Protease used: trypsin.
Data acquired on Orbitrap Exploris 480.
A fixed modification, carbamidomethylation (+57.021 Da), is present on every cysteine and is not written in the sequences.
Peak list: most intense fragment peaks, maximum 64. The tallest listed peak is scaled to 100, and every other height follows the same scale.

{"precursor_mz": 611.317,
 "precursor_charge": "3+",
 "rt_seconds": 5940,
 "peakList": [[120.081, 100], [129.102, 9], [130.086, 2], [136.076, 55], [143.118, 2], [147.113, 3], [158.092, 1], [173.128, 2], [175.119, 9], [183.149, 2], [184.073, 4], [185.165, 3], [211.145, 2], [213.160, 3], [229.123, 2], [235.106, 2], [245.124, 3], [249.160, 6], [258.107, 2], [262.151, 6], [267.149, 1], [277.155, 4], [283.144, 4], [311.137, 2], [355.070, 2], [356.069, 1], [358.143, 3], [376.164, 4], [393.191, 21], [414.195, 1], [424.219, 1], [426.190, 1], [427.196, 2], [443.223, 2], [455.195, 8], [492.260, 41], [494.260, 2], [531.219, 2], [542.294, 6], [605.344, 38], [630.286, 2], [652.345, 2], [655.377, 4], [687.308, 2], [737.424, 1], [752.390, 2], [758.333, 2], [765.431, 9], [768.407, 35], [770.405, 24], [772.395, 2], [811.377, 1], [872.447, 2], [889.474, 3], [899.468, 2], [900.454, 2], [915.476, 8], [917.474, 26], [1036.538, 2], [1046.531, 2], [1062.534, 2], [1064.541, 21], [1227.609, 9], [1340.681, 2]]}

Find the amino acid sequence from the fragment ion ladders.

For precursor m/z 611.317 and charge 3+: neutral mass 1830.929 Da.

The y ions, taken from the C-terminus, build up from water plus a proton (19.018):
y1 175.119: +156.101 = R
y2 262.151: +87.032 = S
y3 393.191: +131.040 = M
y4 492.260: +99.069 = V
y5 605.344: +113.084 = L/I
y6 768.407: +163.063 = Y
y7 915.476: +147.069 = F
Delta (MH+ - last y): 916.46 = a gap, not read here

b series read N-terminus first; origin at a proton (1.007):
b 443.223: +442.216 = a gap, not read here
b 542.294: +99.071 = V
b 655.377: +113.083 = L/I
b 770.405: +115.028 = D
b 917.474: +147.069 = F
b 1064.541: +147.067 = F
b 1227.609: +163.068 = Y
b 1340.681: +113.072 = L/I

Sequence with mass gaps: {442.216}VLDFFYLVMSR. L = Leu or Ile.

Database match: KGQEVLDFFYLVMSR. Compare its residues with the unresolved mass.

The gap of 442.216 is KGQE, calculated 442.218.
The whole peptide comes to 1830.934 Da, against 1830.929 measured.

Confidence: very high
Assigned peaks:
y1 +R 175.119
y2 +S 262.151
y3 +M 393.191
y4 +V 492.260
y5 +L 605.344
y6 +Y 768.407
y7 +F 915.476
b4 443.223
b5 +V 542.294
b6 +L 655.377
b7 +D 770.405
b8 +F 917.474
b9 +F 1064.541
b10 +Y 1227.609
b11 +L 1340.681
y1-17 158.092
y2-17 245.124
y3-17 376.164
b7-18 752.390
b8-18 899.468
b8-17 900.454
b9-18 1046.531
a8 889.474
int. VL-28 185.165
int. VL 213.160
int. YL-28 249.160
int. QE 258.107
int. YL 277.155
int. FY-28 283.144
int. FY 311.137
int. GQEV 414.195
immonium F 120.081
immonium Y 136.076